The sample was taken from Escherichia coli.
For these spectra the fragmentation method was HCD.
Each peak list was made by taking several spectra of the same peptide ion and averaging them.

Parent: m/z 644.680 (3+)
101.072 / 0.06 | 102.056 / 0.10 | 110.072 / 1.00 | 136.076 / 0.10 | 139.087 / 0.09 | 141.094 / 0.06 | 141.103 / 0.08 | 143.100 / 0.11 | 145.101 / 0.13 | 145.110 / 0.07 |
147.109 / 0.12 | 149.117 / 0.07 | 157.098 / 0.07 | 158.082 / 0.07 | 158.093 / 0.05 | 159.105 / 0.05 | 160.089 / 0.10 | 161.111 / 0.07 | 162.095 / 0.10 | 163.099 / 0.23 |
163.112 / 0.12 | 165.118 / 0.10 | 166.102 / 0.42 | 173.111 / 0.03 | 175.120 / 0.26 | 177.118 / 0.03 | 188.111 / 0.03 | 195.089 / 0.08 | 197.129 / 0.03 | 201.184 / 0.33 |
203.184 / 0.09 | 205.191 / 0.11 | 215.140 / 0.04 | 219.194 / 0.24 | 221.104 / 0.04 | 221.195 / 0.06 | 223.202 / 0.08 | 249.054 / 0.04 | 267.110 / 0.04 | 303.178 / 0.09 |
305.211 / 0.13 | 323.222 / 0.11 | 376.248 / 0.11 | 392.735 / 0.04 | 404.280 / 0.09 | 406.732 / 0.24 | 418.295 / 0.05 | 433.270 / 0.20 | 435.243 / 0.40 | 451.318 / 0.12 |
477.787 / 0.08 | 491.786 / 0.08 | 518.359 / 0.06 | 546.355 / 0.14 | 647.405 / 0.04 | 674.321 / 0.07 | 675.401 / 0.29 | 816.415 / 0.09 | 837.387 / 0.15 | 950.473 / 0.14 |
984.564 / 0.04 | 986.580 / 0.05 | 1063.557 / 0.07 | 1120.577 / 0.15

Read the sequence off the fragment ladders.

The precursor appears at m/z 644.680 with charge 3+; its neutral mass is 1931.018 Da.

y series, C-terminal end first, starting from the mass of water plus a proton (19.018):
y1 175.120: +156.102 = R
y2 303.178: +128.058 = Q
y 674.321: +371.143 = unidentified residues
y 837.387: +163.066 = Y
y 950.473: +113.086 = L/I
y 1063.557: +113.084 = L/I
y 1120.577: +57.020 = G
From the final y ion to the whole peptide (MH+): 811.45 = unidentified residues

The b-ion series, read from the N-terminus, with a start of 1.007 (one proton):
b1 376.248: +375.241 = A with the terminal +304.21
b2 433.270: +57.022 = G
b3 546.355: +113.085 = L/I
b4 675.401: +129.046 = E

Between the cleavages of b 675.401 and y 1120.577, by the precursor mass: 137.05 = H

Sequence with mass gaps: (+304.21)-AGLEHGLLY{371.143}QR. Mass does not tell L from I, so L stands for either.

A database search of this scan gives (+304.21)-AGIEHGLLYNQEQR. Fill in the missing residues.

The gap of 371.143 is NQE, calculated 371.144.
Peptide mass: 1931.017 Da (calculated).

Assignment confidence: very high
Interpreted peaks:
imm(Q): 101.072
imm(E): 102.056
imm(H): 110.072
imm(Y): 136.076
y(1)-NH3: 158.093
y(1): 175.120
internal HG: 195.089
internal EH: 267.110
y(2): 303.178
intact tag: 305.211
b(1): 376.248
b(5) 2+: 406.732
b(2): 433.270
b(6) 2+: 435.243
b(7) 2+: 491.786
a(3): 518.359
b(3): 546.355
a(4): 647.405
y(5): 674.321
b(4): 675.401
y(6): 837.387
y(7): 950.473
y(8): 1063.557
y(9): 1120.577